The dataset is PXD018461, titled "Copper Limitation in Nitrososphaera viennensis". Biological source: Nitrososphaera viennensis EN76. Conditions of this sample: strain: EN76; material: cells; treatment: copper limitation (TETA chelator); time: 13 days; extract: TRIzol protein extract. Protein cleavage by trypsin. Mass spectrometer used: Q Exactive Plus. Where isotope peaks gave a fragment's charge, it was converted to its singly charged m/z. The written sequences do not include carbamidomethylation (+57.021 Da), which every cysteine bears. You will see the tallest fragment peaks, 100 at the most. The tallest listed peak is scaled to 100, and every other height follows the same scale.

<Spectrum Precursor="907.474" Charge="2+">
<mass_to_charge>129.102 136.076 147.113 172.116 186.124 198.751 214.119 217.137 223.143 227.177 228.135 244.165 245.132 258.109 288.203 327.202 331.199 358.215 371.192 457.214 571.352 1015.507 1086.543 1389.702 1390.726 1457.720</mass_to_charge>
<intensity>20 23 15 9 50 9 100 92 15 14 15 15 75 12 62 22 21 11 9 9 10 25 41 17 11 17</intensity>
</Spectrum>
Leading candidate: MILADALAYGISTYSPK, probable
Modified residues: none; Molecular formula: C83H132N18O25S; Cleavages seen: 7 of 16; Protein's organism: Nitrososphaera viennensis; Measured neutral mass: 1812.933 Da; Stretches of unproven order: M1-I2, A4-L7, Y9-Y14
Fragment assignments: 217.137 a2+, 245.132 b2+, 1086.543 y10+, 1015.507 y9+, 136.076 imm(Y), 331.199 y3+, 129.102 y1-H2O+, 244.165 y2+, 147.113 y1+, 227.177 int IL, 258.109 int ADA, 358.215 b3+, 371.192 int LADA